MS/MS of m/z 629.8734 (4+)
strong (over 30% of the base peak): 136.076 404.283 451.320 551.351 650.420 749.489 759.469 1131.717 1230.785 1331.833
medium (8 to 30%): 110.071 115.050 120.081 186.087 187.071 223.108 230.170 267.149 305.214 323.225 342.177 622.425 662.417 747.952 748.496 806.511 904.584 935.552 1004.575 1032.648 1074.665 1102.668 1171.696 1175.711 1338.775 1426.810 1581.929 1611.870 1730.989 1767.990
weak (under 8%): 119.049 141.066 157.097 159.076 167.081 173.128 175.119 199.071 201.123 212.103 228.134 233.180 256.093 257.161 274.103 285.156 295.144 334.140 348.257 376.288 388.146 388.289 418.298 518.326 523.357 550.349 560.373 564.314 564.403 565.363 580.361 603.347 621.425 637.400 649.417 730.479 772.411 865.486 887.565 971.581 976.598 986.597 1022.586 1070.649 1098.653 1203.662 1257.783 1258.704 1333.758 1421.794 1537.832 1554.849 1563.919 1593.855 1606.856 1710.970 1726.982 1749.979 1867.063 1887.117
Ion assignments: {"451.320": "y1 +K[+304.2071]", "564.403": "y2 +L", "748.496": "y4 +PS", "904.584": "y5 +R", "1032.648": "y6 +Q", "1131.717": "y7 +V", "1230.785": "y8 +V", "1331.833": "y9 +T", "747.952": "y10^2+ +Y", "1581.929": "y11 +S", "1710.970": "y12 +E", "1767.990": "y13 +G", "1867.063": "y14 +V", "404.283": "b1 +[+304.2071]-V", "551.351": "b2 +F", "650.420": "b3 +V", "749.489": "b4 +V", "806.511": "b5 +G", "935.552": "b6 +E", "1022.586": "b7 +S", "730.479": "y4-H2O", "887.565": "y5-NH3", "1563.919": "y11-H2O", "1749.979": "y13-H2O", "1004.575": "b7-H2O", "376.288": "a1", "523.357": "a2", "622.425": "a3", "157.097": "internal VG", "159.076": "internal GE-CO", "173.128": "internal TV-CO", "187.071": "internal GE", "201.123": "internal TV", "228.134": "internal VQ", "256.093": "internal GES-H2O", "274.103": "internal GES", "120.081": "immonium F", "136.076": "immonium Y", "305.214": "cleaved tag"}
Top hit: [+304.2071]-VFVVGESYTVVQRPSLK[+304.2071]
Assignment confidence: secure, 99%
Formula: C104[13C]14H192N24[15N]4O31
Monoisotopic mass: 2515.4659 Da
Precursor error: -0.6 ppm
Intensity explained: 62%
Bond coverage: 15 of 16
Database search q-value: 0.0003
Order taken from the database: P14-S15

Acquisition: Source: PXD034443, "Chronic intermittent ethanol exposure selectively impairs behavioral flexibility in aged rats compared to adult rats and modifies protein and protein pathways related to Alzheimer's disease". organism=Rattus norvegicus. Conditions of this sample: material: hippocampus; time: young adult (8 weeks old at start); tmt mix: ethanol gavage and water gavage rats; fraction: 18. Cleavage enzyme: trypsin. Acquisition instrument: Q Exactive HF.